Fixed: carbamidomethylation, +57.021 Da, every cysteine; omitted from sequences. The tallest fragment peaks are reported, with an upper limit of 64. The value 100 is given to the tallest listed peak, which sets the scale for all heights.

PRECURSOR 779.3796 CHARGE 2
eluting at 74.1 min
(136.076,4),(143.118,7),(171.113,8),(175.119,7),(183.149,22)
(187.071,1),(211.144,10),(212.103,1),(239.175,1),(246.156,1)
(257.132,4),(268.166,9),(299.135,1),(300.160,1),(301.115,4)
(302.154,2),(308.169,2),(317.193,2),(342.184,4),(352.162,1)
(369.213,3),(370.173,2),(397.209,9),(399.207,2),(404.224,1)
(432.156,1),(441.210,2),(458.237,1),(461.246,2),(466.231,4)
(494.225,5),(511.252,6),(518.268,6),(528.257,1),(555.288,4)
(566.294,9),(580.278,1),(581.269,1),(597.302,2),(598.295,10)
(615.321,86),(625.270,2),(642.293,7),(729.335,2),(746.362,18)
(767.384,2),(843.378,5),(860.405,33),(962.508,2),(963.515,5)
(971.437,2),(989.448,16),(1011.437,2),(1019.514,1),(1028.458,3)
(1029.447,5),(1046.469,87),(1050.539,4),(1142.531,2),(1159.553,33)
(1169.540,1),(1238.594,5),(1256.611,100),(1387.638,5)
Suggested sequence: GLMPLGENMPGGSAAR
Probability: 99%
Mods: none
Elemental formula: C64H108N20O21S2
Calculated mass: 1556.7439 Da
Cleavages seen: 14 of 15
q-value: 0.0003
Residues the ladder does not order: G1-L2
Interpreted peaks:
* 175.12 = y1 +R
* 246.16 = y2 +A
* 317.19 = y3 +A
* 404.22 = y4 +S
* 461.25 = y5 +G
* 518.27 = y6 +G
* 615.32 = y7 +P
* 746.36 = y8 +M
* 860.41 = y9 +N
* 989.45 = y10 +E
* 1046.47 = y11 +G
* 1159.55 = y12 +L
* 580.28 = y12^2
* 1256.61 = y13 +P
* 1387.64 = y14 +M
* 171.11 = b2 +GL
* 302.15 = b3 +M
* 399.21 = b4 +P
* 598.30 = y7-NH3
* 729.34 = y8-NH3
* 843.38 = y9-NH3
* 971.44 = y10-H2O
* 1028.46 = y11-H2O
* 1029.45 = y11-NH3
* 1142.53 = y12-NH3
* 1238.59 = y13-H2O
* 143.12 = a2
* 183.15 = PL-CO internal
* 187.07 = GE internal
* 211.14 = PL internal
* 212.10 = PGG internal
* 268.17 = PLG internal
* 299.14 = PGGS internal
* 301.12 = GEN internal
* 342.18 = LMP internal
* 370.17 = PGGSA internal
* 397.21 = PLGE internal
* 432.16 = GENM internal
* 441.21 = PGGSAA internal
* 511.25 = PLGEN internal
* 642.29 = PLGENM internal

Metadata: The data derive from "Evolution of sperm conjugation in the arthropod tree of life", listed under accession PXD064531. Protease: trypsin. MS used: Orbitrap Fusion Lumos.